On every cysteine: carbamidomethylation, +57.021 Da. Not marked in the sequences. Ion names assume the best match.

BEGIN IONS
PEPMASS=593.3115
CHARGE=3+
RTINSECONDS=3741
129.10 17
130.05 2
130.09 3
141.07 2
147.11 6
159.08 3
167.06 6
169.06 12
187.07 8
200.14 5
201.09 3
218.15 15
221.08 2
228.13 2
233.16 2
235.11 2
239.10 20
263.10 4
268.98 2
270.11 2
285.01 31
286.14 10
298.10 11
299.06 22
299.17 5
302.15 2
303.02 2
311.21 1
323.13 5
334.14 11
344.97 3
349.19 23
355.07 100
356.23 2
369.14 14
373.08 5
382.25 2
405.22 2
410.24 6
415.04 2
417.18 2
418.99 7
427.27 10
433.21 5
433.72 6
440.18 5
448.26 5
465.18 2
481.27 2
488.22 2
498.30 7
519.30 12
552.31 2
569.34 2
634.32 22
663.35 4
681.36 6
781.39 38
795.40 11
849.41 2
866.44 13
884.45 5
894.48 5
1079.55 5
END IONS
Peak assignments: {"147.11": "y1 +K", "218.15": "y2 +A", "349.19": "y3 +M", "448.26": "y4 +V", "519.30": "y5 +A", "634.32": "y6 +D", "781.39": "y7 +F", "894.48": "y8 +L", "1079.55": "y10 +NA", "187.07": "b2 +EG", "884.45": "b9", "129.10": "y1-H2O", "130.09": "y1-NH3", "200.14": "y2-H2O", "169.06": "b2-H2O", "298.10": "b3-H2O", "369.14": "b4-H2O", "440.18": "b5-H2O", "681.36": "b7-H2O", "795.40": "b8-H2O", "866.44": "b9-H2O", "433.72": "b9-H2O 2+", "159.08": "a2", "201.09": "int EA", "228.13": "int LN", "235.11": "int FD-CO", "263.10": "int FD", "286.14": "int DAV", "299.17": "int LNA", "302.15": "int AVM", "334.14": "int FDA", "356.23": "int KLN", "417.18": "int DAVM", "427.27": "int AKLN", "433.21": "int FDAV"}
Best candidate: EGEAAKLNALFDAVMAK [99%]
Modified residues: none
Elemental formula: C78H128N20O25S
Monoisotopic mass: 1776.9080 Da
Precursor error: +2.6 ppm
Bond coverage: 10 of 16
From protein: Conserved hypothetical cytosolic protein (CCNA_01139, A0A0H3C6K4)
Residues: 30-46
Taxon: Caulobacter vibrioides
Order not fixed by the main ion series: E1-G2, E3-L7, N8-A9

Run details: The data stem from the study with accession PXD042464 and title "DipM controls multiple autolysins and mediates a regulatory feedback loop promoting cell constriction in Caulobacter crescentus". Derived from Caulobacter vibrioides. Recorded for this sample: strain: NA1000 derivative; material: cells; extract: anti-FLAG co-immunoprecipitation after formaldehyde crosslinking. The sample was digested using trypsin. The peptide ions were fragmented by HCD; the mass spectrometer was Q Exactive Plus.